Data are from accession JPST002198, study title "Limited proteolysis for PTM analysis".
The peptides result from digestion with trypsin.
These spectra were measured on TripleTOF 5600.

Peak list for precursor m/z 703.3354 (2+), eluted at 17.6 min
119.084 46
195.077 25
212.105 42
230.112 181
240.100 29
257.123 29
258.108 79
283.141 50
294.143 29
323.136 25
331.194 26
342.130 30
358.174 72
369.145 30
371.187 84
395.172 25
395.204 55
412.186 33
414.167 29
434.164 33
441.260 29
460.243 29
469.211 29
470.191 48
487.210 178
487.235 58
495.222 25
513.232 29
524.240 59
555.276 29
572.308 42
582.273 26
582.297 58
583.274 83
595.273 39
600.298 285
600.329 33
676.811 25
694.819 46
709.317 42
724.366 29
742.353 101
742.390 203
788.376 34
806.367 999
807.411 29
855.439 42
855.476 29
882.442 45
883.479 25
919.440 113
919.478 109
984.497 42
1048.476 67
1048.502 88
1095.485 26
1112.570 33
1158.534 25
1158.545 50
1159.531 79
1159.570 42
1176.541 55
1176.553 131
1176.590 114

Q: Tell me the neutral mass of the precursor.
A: The neutral mass is 1404.656 Da, from (m/z − 1.00728) × 2.

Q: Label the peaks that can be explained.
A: 294.143 -> y2+, 524.240 -> y4+, 595.273 -> y5+, 709.317 -> y6+, 806.367 -> y7+, 919.440 -> y8+, 1048.502 -> y9+, 1176.553 -> y10+, 230.112 -> b2+, 358.174 -> b3+, 487.210 -> b4+, 600.298 -> b5+, 882.442 -> b8+, 331.194 -> y3-CH4SO+, 788.376 -> y7-H2O+, 395.172 -> y7-NH3++, 984.497 -> y9-CH4SO+, 1158.545 -> y10-H2O+, 1159.531 -> y10-NH3+, 212.105 -> b2-H2O+, 469.211 -> b4-H2O+, 470.191 -> b4-NH3+, 582.297 -> b5-H2O+, 583.274 -> b5-NH3+, 1095.485 -> b10-NH3+, 694.819 -> precursor-NH3++, 257.123 -> int. QQ, 258.108 -> int. QE, 283.141 -> int. PNA, 513.232 -> int. PNAET

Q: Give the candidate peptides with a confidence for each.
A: TQQEIPNAETM[Oxidation]K
Est. probability: 0.99

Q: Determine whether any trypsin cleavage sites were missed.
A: None present.

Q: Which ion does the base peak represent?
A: What appears at m/z 806.367 is y7+, namely the last 7 residues (PNAETMK), charge 1+.

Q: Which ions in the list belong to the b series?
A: b2, b3, b4, b5 and b8.

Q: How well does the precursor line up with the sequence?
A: Taking 703.3350 as the calculated m/z, the error equals +0.5 ppm.